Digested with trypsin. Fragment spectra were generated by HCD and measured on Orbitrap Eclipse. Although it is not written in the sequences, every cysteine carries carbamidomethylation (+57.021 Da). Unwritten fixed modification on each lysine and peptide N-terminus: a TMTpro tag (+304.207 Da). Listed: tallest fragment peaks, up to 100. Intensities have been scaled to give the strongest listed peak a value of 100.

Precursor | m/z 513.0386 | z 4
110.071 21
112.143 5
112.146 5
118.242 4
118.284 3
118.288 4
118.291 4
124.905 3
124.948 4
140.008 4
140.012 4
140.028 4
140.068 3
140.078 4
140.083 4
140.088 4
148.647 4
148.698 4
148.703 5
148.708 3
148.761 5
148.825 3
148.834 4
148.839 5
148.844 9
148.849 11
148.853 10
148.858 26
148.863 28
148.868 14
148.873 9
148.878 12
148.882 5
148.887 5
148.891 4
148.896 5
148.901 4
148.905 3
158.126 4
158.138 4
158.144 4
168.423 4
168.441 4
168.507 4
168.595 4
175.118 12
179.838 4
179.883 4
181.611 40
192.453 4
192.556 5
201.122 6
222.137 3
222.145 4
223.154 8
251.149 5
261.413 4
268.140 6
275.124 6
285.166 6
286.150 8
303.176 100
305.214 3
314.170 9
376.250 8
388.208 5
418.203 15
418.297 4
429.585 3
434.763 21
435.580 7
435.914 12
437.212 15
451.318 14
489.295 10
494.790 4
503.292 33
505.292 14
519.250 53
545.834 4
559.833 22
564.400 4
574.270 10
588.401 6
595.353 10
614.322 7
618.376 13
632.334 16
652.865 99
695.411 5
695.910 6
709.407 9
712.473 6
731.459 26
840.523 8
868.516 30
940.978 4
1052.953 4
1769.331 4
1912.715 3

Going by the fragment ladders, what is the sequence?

The precursor at m/z 513.0386, charge 4+, has a neutral mass of 2048.125 Da.

The y series goes from the C-terminus, and its starting value is water plus a proton (19.018):
y1 175.118: +156.100 = R
y2 303.176: +128.058 = Q
y3 418.203: +115.027 = D
y4 519.250: +101.047 = T
y5 632.334: +113.084 = L/I
MH+ - last y ion: 1416.80 = an open gap

b ions: N-terminus first, starting mass one proton (1.007):
b1 376.250: +375.243 = A with the terminal +304.21
b2 505.292: +129.042 = E
b3 618.376: +113.084 = L/I
b4 731.459: +113.083 = L/I
b5 868.516: +137.057 = H

Joining the ladders at b 868.516 and y 632.334: 549.29 = an open gap

From these steps alone: AELLH(549.29 Da)LTDQR. Leu and Ile weigh the same, so both are written L.

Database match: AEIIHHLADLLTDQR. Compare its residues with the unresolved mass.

HLADL weighs 549.291, for the gap of 549.29.
Peptide mass: 2048.134 Da (calculated).

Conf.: 0.99
Peaks accounted for: [(303.18, "y2"), (652.87, "b9 2+"), (519.25, "y4"), (503.29, "b6 2+"), (868.52, "b5"), (731.46, "b4"), (559.83, "b7 2+"), (434.76, "b5 2+"), (110.07, "imm. H"), (632.33, "y5"), (437.21, "internal HLAD"), (418.20, "y3"), (505.29, "b2"), (618.38, "b3"), (175.12, "y1"), (595.35, "b8 2+"), (709.41, "b10 2+"), (286.15, "y2-NH3"), (840.52, "a5"), (223.15, "internal IH-CO"), (376.25, "b1"), (435.58, "b9 3+"), (614.32, "y5-H2O"), (285.17, "y2-H2O"), (275.12, "internal HH"), (251.15, "internal IH"), (388.21, "internal IHH"), (305.21, "intact tag")]